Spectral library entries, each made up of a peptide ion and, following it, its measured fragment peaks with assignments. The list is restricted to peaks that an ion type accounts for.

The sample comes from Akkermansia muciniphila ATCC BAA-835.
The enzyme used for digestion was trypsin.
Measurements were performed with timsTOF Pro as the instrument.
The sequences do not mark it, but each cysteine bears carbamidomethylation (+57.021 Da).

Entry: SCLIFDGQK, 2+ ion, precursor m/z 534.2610
220.077 31 a2
248.070 172 b2
258.141 32 y2-NH3
301.113 17 internal-DGQ
332.192 138 y3
343.141 19 b3-H2O
361.152 264 b3
433.204 17 internal-IFDG
446.238 26 a4
447.216 174 y4
448.181 48 internal-FDGQ
474.232 51 b4
576.266 52 y5-H2O
594.284 870 y5
707.368 999 y6
802.442 31 y7-H2O
803.429 46 y7-NH3
820.451 959 y7
980.484 202 y8
1067.511 78 parent
P(correct): 99%

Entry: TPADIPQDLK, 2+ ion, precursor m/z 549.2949
270.144 66 b3
284.122 69 internal-PAD
341.145 129 internal-PQD
375.221 32 y3
385.171 192 b4
397.206 113 internal-PADI
454.229 89 internal-DIPQ
480.246 96 b5-H2O
582.320 61 y5-H2O
600.333 733 y5
713.416 233 y6
828.447 194 y7
838.390 34 b8
899.485 306 y8
1097.582 999 parent
P(correct): 99%

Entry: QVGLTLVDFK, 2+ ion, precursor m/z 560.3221
228.135 30 b2
254.151 33 internal-GLT-H2O
267.144 30 b3-H2O
272.162 51 internal-GLT
285.155 40 b3
294.181 312 y2
380.229 32 b4-H2O
381.213 75 b4-NH3
385.243 32 internal-GLTL
409.207 324 y3
429.233 57 internal-TLVD
481.273 35 b5-H2O
482.259 190 b5-NH3
508.274 316 y4
621.358 388 y5
693.421 65 b7-H2O
704.394 41 y6-H2O
722.405 999 y6
808.452 253 b8-H2O
835.488 77 y7
892.511 823 y8
955.522 33 b9-H2O
991.579 84 y9
1119.636 104 parent
P(correct): 99%

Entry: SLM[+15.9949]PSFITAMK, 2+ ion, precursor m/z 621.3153
261.128 17 y2-NH3
278.153 39 y2
284.160 45 b3-CH4SO
330.150 29 b3-H2O
332.157 24 internal-PSF
348.158 127 b3
349.192 21 y3
445.243 21 internal-PSFI
450.237 84 y4
563.322 40 y5
577.800 20 y10²⁺
617.328 69 internal-PSFITA
710.387 60 y6
797.416 86 y7
894.472 999 y8
977.510 158 y9-CH4SO
1023.497 70 y9-H2O
1041.507 544 y9
1241.623 71 parent
P(correct): 98%